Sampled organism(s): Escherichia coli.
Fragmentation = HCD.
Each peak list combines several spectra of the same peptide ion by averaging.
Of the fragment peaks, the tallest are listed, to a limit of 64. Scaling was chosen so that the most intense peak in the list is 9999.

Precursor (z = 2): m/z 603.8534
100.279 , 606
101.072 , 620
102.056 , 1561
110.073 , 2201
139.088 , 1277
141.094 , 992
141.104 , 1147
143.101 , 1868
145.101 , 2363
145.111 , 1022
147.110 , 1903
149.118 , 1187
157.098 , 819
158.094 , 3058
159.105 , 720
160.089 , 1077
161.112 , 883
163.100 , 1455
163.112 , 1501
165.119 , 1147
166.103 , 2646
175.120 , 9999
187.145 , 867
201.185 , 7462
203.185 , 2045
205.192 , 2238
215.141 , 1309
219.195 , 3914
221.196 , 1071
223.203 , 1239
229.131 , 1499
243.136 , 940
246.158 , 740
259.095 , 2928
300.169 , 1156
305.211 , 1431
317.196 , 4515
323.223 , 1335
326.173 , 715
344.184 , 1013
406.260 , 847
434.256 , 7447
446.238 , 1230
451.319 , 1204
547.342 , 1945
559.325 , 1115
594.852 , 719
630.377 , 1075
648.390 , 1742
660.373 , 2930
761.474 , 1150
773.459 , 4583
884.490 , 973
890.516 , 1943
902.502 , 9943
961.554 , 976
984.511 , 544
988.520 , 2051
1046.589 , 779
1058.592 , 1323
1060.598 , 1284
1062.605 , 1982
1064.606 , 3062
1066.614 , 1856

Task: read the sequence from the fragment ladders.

Precursor record: m/z 603.8534 | charge 2+ | neutral mass 1205.692 Da.

y series, read from the C-terminus, starting from water plus a proton (19.018):
y1 175.120: +156.102 = R
y2 246.158: +71.038 = A
y3 317.196: +71.038 = A
y4 446.238: +129.042 = E
y5 559.325: +113.087 = L/I
y6 660.373: +101.048 = T
y7 773.459: +113.086 = L/I
From the final y ion to the whole peptide (MH+): 433.24 = E with the terminal +304.21

b series | from N-terminus | start H+ (1.007):
b1 434.256: +433.249 = E with the terminal +304.21
b2 547.342: +113.086 = L/I
b3 648.390: +101.048 = T
b4 761.474: +113.084 = L/I
b5 890.516: +129.042 = E
b6 961.554: +71.038 = A
End of the b ladder to MH+ - H2O: 227.13 = a gap that fits A + R, or L/I + N, or Q + V (order open)

The assignment is (itraq8)-EITLEAAR, and calculation gives its mass as 1205.692 Da. The masses do not tell L from I, so that choice is not read from the ladders.

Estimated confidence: confident, 99%
Fragment ions: {"Imm-E": 102.056, "y(1)-NH3": 158.094, "y(1)": 175.120, "y(2)-NH3": 229.131, "y(2)": 246.158, "y(3)-NH3": 300.169, "tag ion": 305.211, "y(3)": 317.196, "TLE-H2O internal": 326.173, "TLE internal": 344.184, "a(1)": 406.260, "b(1)": 434.256, "y(4)": 446.238, "b(2)": 547.342, "y(5)": 559.325, "prec-H2O++": 594.852, "b(3)-H2O": 630.377, "b(3)": 648.390, "y(6)": 660.373, "b(4)": 761.474, "y(7)": 773.459, "b(5)": 890.516, "b(6)": 961.554}